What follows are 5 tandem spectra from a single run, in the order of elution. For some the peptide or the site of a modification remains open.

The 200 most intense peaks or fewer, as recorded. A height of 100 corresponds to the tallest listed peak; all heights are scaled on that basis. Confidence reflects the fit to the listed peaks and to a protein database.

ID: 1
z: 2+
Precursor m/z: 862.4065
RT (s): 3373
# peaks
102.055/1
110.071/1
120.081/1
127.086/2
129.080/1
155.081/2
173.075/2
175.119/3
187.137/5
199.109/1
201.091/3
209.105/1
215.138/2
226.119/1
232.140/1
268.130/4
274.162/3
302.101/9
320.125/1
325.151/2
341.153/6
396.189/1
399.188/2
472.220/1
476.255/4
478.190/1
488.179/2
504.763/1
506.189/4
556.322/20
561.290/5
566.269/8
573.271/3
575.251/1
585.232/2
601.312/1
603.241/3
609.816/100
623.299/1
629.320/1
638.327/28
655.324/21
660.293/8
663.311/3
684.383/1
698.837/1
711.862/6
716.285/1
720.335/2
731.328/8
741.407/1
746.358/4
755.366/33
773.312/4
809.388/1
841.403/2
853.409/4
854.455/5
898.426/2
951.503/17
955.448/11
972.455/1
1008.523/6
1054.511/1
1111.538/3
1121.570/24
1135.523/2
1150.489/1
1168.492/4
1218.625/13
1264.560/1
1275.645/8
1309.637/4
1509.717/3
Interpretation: DGEFGPP[Oxidation]GPP[Oxidation]GQPGQVR
P(correct): 0.75
Observed mass: 1722.798 Da
Annotated peaks:
ion	m/z
E immonium	102.055
F immonium	120.081
int(GP-28)	127.086
int(GP)	155.081
y1	175.119
int(QP)	226.119
int(GPP[Oxidation])	268.130
b3	302.101
int(GPP[Oxidation]G)	325.151
int(PP[Oxidation]GQ)	396.189
y9^2+	476.255
b5-18	488.179
y10^2+	504.763
b5	506.189
y5	556.322
y11^2+	561.290
a6	575.251
b6-18	585.232
b6	603.241
y12^2+	609.816
y13^2+	638.327
y6	684.383
y14^2+	711.862
b7	716.285
y7	741.407
b8	773.312
prec-18^2+	853.409
y8	854.455
y9	951.503
y10	1008.523
y11	1121.570
b12-18	1150.489
b12	1168.492
y12	1218.625
y13	1275.645

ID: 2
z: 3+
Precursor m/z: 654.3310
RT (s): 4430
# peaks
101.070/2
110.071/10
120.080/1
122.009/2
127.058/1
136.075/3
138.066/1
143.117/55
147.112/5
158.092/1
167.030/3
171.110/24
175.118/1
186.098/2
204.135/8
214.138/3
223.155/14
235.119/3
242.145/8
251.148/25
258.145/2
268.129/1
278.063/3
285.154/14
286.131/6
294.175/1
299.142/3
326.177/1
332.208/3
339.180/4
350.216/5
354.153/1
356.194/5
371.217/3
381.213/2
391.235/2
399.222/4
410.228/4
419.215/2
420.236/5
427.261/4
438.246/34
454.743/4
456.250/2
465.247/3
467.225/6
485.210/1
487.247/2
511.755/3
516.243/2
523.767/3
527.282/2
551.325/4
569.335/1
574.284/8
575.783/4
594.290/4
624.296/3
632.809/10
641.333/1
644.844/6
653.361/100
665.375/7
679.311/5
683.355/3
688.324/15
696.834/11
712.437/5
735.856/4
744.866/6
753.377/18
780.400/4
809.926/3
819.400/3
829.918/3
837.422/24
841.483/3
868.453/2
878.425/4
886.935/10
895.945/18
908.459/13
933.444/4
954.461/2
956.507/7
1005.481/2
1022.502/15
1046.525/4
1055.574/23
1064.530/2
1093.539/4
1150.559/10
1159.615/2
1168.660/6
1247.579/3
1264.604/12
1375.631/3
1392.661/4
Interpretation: AVN[Deamidated]GLLQNGANAGDNLPHGK
P(correct): 0.80
Observed mass: 1959.971 Da
Annotated peaks:
ion	m/z
Q immonium	101.070
H immonium	110.071
a2	143.117
y1	147.112
b2	171.110
y2	204.135
int(PH)	235.119
a3	258.145
b3-18	268.129
int(LQN)	356.194
int(N[Deamidated]GLL)	399.222
y8^2+	419.215
y4-18	420.236
y4	438.246
b5	456.250
y10^2+	511.755
y5	551.325
b6	569.335
y12^2+	575.783
y13-17^2+	624.296
y13^2+	632.809
y6	665.375
y14-17^2+	688.324
y14^2+	696.834
y15-17^2+	744.866
y15^2+	753.377
y7	780.400
y16^2+	809.926
y17-17^2+	829.918
y8	837.422
b9	868.453
y18-18^2+	886.935
y18^2+	895.945
y9	908.459
y10-17	1005.481
y10	1022.502
y11	1093.539
y12	1150.559
y13-17	1247.579
y13	1264.604
y14-17	1375.631
y14	1392.661

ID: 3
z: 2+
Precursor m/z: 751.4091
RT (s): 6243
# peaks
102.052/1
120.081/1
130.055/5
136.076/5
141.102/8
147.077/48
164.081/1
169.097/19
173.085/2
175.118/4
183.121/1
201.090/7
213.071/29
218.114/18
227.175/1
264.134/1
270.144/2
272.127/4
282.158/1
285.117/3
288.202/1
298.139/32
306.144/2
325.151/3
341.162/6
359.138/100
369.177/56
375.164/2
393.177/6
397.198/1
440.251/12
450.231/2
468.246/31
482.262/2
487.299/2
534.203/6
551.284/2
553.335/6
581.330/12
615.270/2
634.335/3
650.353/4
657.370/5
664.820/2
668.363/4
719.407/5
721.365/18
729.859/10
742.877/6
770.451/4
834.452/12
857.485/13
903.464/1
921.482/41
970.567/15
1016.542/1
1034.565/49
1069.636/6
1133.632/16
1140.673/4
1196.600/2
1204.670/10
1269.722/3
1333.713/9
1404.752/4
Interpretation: PAEAVLSLSM[Oxidation]QLAR
P(correct): 0.99
Chemical formula: C64H112N18O21S | Error: +4.4 ppm | Share of listed intensity explained: 59% | Observed mass: 1500.804 Da
Annotated peaks:
ion	m/z
a2	141.102
b2	169.097
y1	175.118
a3	270.144
b3	298.139
b4	369.177
a5	440.251
b5-18	450.231
b5	468.246
y4	487.299
a6	553.335
b6	581.330
y5	634.335
b7-18	650.353
y6-64	657.370
b7	668.363
prec-64^2+	719.407
y6	721.365
y7-64	770.451
y7	834.452
y8-64	857.485
y8-18	903.464
y8	921.482
y9-64	970.567
y9	1034.565
y10-64	1069.636
y10	1133.632
y11-64	1140.673
y11	1204.670
y12-64	1269.722
y12	1333.713
y13	1404.752

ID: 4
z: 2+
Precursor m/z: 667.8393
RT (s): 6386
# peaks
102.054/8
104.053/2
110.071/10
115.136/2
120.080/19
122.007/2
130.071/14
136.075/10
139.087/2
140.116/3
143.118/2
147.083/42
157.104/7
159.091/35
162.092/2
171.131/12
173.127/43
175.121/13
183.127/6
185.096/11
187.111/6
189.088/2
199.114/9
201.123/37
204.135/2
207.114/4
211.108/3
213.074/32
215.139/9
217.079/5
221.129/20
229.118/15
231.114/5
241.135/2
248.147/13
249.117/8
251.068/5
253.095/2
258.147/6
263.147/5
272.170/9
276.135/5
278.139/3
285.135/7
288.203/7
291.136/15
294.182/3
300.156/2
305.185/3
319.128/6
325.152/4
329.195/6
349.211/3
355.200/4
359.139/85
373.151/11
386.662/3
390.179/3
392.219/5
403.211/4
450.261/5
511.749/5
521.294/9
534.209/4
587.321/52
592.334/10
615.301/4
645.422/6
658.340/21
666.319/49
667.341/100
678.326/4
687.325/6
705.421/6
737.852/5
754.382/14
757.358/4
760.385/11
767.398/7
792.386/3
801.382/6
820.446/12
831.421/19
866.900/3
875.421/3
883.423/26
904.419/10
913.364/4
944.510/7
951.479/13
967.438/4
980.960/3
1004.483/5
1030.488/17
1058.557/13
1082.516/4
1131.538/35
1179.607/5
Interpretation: QFNLADDELLR at M+1
P(correct): 0.55
Observed mass: 1333.664 Da (M+1 peak)
Annotated peaks:
ion	m/z
E immonium	102.054
F immonium	120.080
y1	175.121
b2	276.135
y2	288.203
b3-17	373.151
b3	390.179
prec-18^2+	658.340
prec^2+	667.341
y6	760.385
y7	831.421
y8	944.510
y9	1058.557

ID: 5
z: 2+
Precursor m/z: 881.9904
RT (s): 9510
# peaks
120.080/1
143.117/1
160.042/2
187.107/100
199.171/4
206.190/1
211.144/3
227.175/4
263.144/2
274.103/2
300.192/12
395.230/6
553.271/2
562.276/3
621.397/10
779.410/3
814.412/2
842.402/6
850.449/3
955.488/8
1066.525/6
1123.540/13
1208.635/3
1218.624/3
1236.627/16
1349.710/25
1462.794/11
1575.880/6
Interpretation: VSLLLKTLKC[Methylthio]ASHFR at M+1
P(correct): 0.60
Observed mass: 1761.966 Da (M+1 peak)
Annotated peaks:
ion	m/z
F immonium	120.080
b2	187.107
int(LL)	227.175
b3	300.192
y10-18	1218.624
y10	1236.627
y11	1349.710
y12	1462.794
y13	1575.880

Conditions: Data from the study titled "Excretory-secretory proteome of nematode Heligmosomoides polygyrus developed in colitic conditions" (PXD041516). The sample was taken from Heligmosomoides polygyrus bakeri. The sample: material: excretory-secretory products; time: L4 stage (6 days post infection). Digestion was done with trypsin. The instrument in this experiment was LTQ Orbitrap Elite.